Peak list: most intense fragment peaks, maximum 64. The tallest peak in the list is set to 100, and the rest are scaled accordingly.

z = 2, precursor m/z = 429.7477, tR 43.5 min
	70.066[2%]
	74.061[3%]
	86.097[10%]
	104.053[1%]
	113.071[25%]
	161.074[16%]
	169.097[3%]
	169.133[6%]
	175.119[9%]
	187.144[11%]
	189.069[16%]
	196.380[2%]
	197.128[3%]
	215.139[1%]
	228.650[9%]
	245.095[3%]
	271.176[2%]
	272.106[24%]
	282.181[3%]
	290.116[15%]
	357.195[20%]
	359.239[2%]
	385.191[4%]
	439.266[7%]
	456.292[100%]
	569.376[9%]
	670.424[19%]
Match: GMTIPALR, very high
PTMs: none | Chemical formula: C37H67N11O10S | Precursor error: +1.8 ppm | Matched intensity: 83% | Bond coverage: 5 of 7 | Source protein: glutamate--tRNA ligase (SMACR_05130, A0A8S8ZMM9) | Order not shown by the fragments: G1-M2, A6-L7
Peak identities: [(175.119, "y1"), (359.239, "y3"), (456.292, "y4"), (228.650, "y4++"), (569.376, "y5"), (670.424, "y6"), (189.069, "b2"), (290.116, "b3"), (271.176, "y2-NH3"), (439.266, "y4-NH3"), (272.106, "b3-H2O"), (385.191, "b4-H2O"), (161.074, "a2"), (169.097, "int PA"), (187.144, "int TI-CO"), (197.128, "int TI-H2O"), (215.139, "int TI"), (282.181, "int IPA"), (70.066, "imm. P"), (74.061, "imm. T"), (86.097, "imm. L/I"), (104.053, "imm. M")]

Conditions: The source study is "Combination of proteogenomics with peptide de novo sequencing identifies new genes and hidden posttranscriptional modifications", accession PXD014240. Sample organism: Sordaria macrospora. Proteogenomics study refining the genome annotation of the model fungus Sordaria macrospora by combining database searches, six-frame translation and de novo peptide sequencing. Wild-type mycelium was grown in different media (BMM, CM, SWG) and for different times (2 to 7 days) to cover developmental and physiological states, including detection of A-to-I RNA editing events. Recorded for this sample: strain: R19027 (wild type); genotype: wild type; genome: PRJNA391581; material: mycelium; time: 7 days; medium: BMM liquid medium; method: trypsin digestion, pH 8. Digestion of the proteins employed trypsin.